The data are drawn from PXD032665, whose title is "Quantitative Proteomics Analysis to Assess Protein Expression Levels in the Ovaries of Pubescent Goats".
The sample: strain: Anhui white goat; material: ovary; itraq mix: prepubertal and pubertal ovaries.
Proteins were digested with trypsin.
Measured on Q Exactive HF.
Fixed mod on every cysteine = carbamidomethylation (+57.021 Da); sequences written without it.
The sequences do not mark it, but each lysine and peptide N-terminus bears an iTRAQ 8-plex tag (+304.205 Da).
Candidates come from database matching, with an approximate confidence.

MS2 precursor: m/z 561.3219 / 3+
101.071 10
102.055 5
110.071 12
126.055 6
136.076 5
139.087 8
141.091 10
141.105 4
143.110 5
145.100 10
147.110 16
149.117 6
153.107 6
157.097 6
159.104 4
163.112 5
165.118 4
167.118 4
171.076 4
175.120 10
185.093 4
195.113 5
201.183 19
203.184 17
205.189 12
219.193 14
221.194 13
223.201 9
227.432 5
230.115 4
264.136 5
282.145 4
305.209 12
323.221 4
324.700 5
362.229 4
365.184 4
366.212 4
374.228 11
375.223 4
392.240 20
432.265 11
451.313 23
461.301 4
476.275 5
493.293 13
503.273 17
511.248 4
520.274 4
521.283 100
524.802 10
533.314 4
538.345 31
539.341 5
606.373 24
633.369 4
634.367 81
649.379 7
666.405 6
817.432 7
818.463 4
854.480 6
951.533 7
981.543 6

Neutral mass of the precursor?
The expression (m/z − 1.00728) × 3 evaluates to 1680.944 Da.

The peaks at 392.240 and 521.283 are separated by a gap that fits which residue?
The observed gap, 129.043, agrees with the residue mass of glutamate (E), 129.043.

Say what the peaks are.
451.313 is y1 +K, 538.345 is y2 +S, 666.405 is y3 +Q, 854.480 is y5 +ST, 951.533 is y6 +P, 476.275 is y6^2, 524.802 is y7^2 +P, 392.240 is b1 +S, 521.283 is b2 +E, 634.367 is b3 +L, 649.379 is y3-NH3, 324.700 is y3-H2O^2, 375.223 is y4-H2O^2, 503.273 is b2-H2O, 493.293 is a2, 606.373 is a3, 167.118 is internal-PP-CO, 195.113 is internal-PP, 282.145 is internal-PPS, 511.248 is internal-PPSTQ, 101.071 is imm Q, 102.055 is imm E, 305.209 is cleaved tag

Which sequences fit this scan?
SELPPSTQSK (99%)

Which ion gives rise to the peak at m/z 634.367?
For m/z 634.367, the assignment is b3: the first 3 residues (SEL), charge 1+.

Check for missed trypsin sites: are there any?
Zero missed sites.